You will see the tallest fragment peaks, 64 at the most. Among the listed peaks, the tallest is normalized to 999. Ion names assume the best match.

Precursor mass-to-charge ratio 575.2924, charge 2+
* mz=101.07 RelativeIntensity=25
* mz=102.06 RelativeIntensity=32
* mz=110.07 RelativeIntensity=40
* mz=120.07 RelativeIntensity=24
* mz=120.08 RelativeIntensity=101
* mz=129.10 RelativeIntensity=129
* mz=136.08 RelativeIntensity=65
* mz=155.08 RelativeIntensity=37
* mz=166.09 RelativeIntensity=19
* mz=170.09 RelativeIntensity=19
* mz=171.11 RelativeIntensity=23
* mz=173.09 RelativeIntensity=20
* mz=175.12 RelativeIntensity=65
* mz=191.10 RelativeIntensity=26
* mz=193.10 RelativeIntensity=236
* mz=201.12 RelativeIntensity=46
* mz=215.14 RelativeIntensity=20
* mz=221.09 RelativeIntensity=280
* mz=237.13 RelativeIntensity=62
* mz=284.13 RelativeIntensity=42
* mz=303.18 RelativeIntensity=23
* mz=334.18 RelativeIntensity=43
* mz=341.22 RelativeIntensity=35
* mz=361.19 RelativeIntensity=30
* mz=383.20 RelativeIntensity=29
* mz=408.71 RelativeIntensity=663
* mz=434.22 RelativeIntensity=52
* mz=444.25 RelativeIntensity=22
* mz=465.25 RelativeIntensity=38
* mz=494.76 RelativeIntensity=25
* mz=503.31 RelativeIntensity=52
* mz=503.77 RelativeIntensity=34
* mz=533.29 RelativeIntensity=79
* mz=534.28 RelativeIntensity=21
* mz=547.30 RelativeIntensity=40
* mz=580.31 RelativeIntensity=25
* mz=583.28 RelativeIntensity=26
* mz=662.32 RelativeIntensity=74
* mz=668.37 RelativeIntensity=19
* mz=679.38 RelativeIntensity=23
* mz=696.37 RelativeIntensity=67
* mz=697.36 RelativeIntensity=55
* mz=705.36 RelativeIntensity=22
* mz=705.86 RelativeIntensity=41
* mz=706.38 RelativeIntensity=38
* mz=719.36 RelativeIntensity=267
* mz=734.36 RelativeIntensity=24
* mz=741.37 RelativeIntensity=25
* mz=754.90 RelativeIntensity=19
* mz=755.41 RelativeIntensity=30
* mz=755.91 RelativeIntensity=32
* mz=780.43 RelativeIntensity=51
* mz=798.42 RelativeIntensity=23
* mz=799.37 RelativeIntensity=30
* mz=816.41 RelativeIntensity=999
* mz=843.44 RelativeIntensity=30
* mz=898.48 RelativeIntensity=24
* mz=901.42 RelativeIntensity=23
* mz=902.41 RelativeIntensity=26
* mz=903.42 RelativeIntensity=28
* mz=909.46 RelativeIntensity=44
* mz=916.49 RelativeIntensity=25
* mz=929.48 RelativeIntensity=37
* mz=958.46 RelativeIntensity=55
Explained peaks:
y1 175.12
y2 303.18
y3 434.22
y4 533.29
y5 662.32
y6 719.36
y7 816.41
y7²⁺ 408.71
y8 929.48
y8²⁺ 465.25
b2 221.09
b3 334.18
y7-NH3 799.37
a2 193.10
int PG 155.08
int PGE 284.13
int PGEV 383.20
imm. Q 101.07
imm. E 102.06
imm. Y 136.08
Match: GYLPGEVMQR
ID confidence: 99%
Runners-up: none found
Modifications: none; Calculated monoisotopic mass: 1148.5648 Da; Explained intensity: 67%; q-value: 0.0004; From protein: NADH-quinone oxidoreductase subunit E (SAMN02745219_03255, A0A1M6LVU2)

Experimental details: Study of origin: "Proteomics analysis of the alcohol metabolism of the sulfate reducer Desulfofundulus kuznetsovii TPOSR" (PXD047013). Sample: Desulfofundulus sp. TPOSR. The sample: strain: TPOSR (DSM 110707); genome: GCF_011393055.1; material: cells; time: mid-exponential phase. The sample was digested using trypsin. The instrument in this experiment was Orbitrap Exploris 480; ions were fragmented by HCD.